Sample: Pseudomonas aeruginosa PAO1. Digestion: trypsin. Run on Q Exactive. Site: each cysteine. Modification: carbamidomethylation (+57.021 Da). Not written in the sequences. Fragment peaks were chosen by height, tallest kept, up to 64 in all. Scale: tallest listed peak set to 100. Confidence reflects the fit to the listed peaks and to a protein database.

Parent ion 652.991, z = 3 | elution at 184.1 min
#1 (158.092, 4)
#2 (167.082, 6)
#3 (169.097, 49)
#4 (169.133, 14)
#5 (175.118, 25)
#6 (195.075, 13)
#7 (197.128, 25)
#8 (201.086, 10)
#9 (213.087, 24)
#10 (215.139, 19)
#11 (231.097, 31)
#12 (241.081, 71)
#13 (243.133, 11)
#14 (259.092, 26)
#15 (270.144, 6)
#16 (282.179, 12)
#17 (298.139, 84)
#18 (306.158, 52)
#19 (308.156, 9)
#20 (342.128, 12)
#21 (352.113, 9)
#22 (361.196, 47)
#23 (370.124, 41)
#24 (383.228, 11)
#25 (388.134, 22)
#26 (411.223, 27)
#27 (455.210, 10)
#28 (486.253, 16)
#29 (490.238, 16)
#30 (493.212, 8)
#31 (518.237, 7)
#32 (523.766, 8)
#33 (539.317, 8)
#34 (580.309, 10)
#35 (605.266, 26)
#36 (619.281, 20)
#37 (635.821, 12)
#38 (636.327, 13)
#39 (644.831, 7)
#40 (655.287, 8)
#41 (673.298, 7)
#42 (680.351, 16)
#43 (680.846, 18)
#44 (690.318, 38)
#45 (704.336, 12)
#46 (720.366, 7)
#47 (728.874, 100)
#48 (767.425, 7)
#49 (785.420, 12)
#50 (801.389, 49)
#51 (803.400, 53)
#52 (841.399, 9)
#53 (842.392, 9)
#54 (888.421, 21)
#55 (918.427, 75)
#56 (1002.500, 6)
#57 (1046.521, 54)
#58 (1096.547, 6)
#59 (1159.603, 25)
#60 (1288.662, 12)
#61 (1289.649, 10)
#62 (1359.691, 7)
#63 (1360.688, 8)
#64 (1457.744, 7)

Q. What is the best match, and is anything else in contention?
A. EEEIPAELKDLAEEWR [0.99]

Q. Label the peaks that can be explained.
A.
* 728.87 = y(12)++
* 298.14 = internal PAE
* 918.43 = y(7)
* 241.08 = b(2)-H2O
* 1046.52 = y(8)
* 803.40 = y(6)
* 169.10 = internal PA
* 361.20 = y(2)
* 370.12 = b(3)-H2O
* 690.32 = y(5)
* 231.10 = a(2)
* 411.22 = internal EIPA
* 259.09 = b(2)
* 1159.60 = y(9)
* 175.12 = y(1)
* 388.13 = b(3)
* 619.28 = y(4)
* 215.14 = internal EI-CO
* 680.85 = y(11)++ 13C
* 486.25 = internal ELKD
* 490.24 = y(3)
* 680.35 = y(11)++
* 636.33 = y(10)-H2O++ 13C
* 635.82 = y(10)-H2O++
* 282.18 = internal IPA
* 785.42 = y(13)++
* 1288.66 = y(10)
* 243.13 = internal EI
* 201.09 = internal AE
* 580.31 = y(9)++
* 539.32 = internal PAELK
* 1360.69 = y(11) 13C
* 523.77 = y(8)++
* 644.83 = y(10)++
* 1359.69 = y(11)
* 673.30 = y(5)-NH3
* 720.37 = y(12)-NH3++
* 158.09 = y(1)-NH3

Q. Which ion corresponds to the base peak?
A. The peak at m/z 728.874 belongs to y(12)++, i.e. the last 12 residues (PAELKDLAEEWR), charge 2+.